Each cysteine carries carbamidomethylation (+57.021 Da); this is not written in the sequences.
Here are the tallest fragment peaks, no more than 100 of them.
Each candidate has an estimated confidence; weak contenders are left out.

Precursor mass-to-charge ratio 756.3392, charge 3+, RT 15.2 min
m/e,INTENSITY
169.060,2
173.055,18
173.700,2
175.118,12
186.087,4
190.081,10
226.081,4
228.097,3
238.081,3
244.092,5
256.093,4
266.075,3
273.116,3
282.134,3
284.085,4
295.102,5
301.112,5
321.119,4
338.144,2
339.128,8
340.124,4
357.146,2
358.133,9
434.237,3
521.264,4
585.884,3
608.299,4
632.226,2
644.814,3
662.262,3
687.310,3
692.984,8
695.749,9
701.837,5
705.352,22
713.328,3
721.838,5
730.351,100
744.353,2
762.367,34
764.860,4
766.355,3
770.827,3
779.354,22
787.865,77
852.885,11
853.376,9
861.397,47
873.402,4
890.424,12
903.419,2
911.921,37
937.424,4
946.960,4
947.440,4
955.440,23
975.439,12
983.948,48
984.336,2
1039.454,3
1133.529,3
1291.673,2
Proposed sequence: GDQGSTFN[Deamidated]GNRNQQGPSSSTAR 99%
Chemical formula: C88H139N33O38; Theoretical neutral mass: 2265.9959 Da; Mass error: -0.0 ppm; Share of listed intensity explained: 81%; Cleavages seen: 16 of 21; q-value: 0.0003; Neutral mass: 2265.996 Da; Order taken from the database: G1-D2, R11-Q13, S19-A21
Marked peaks: 173.06 is b2+, 175.12 is y1+, 186.09 is internal QG, 244.09 is internal DQ, 273.12 is a3+, 284.09 is b3-NH3+, 301.11 is b3+, 340.12 is b4-H2O+, 358.13 is b4+, 434.24 is y4+, 521.26 is y5+, 608.30 is y6+, 644.81 is y12++, 701.84 is y13++, 705.35 is y7+, 721.84 is y14-NH3++, 730.35 is y14++, 744.35 is y8-H2O+, 762.37 is y8+, 779.35 is y15-NH3++, 787.87 is y15++, 852.89 is y16-NH3++, 861.40 is y16++, 873.40 is y9-NH3+, 890.42 is y9+, 903.42 is y17-NH3++, 911.92 is y17++, 955.44 is y18++, 975.44 is y19-NH3++, 983.95 is y19++, 1039.45 is y20-NH3++

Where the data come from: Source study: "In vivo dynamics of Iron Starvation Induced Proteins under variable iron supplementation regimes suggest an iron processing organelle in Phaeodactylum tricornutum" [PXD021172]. Sample from Phaeodactylum tricornutum. Sample conditions: material: cells. Protease: trypsin. Run on Q Exactive Plus.